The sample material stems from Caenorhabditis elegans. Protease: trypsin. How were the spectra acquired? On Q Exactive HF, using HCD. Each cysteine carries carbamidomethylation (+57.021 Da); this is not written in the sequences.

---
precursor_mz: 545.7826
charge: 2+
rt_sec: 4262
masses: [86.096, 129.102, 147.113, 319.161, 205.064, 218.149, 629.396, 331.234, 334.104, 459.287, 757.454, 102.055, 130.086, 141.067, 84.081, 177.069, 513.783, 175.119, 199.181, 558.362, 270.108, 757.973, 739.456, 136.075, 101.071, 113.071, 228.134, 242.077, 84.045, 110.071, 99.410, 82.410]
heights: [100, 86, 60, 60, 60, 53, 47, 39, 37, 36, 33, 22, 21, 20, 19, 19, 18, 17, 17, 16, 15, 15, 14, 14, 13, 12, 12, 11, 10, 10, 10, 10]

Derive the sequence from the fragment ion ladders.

The precursor is at m/z 545.7826, its charge is 2+, and its neutral mass is 1089.551 Da.

The y ions, taken from the C-terminus, build up from water plus a proton (19.018):
y1 147.113: +128.095 = K
y2 218.149: +71.036 = A
y3 331.234: +113.085 = L/I
y4 459.287: +128.053 = Q
y5 558.362: +99.075 = V
y6 629.396: +71.034 = A
y7 757.454: +128.058 = Q
Between the last y ion and the whole peptide (MH+): 333.10 = perhaps M(+15.99) + W (order unknown)

Reading the b ions from the N-terminus, with a proton (1.007) as the start:
b2 205.064: +204.057 = perhaps G + M(+15.99) (order unknown)
b3 334.104: +129.040 = E

Combined: [204.057 Da]EQAVQLAK. These steps give only the mass of each gap. L is written for L/I.

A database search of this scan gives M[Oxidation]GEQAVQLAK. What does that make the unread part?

204.057 = M[Oxidation]G (calculated 204.057)
Total: 1089.549 Da calculated, 1089.551 Da from the precursor.

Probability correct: 0.99
Fragment matches:
- imm E-H2O, 84.045
- imm K-NH3, 84.081
- imm L/I, 86.096
- imm Q, 101.071
- imm E, 102.055
- y1-H2O+, 129.102
- y1-NH3+, 130.086
- b2-CH4SO+, 141.067
- y1+, 147.113
- a2+, 177.069
- b2+, 205.064
- y2+, 218.149
- int. VQ, 228.134
- b3-CH4SO+, 270.108
- y3+, 331.234
- b3+, 334.104
- y4+, 459.287
- prec-CH4SO++, 513.783
- y5+, 558.362
- y6+, 629.396
- y7+, 757.454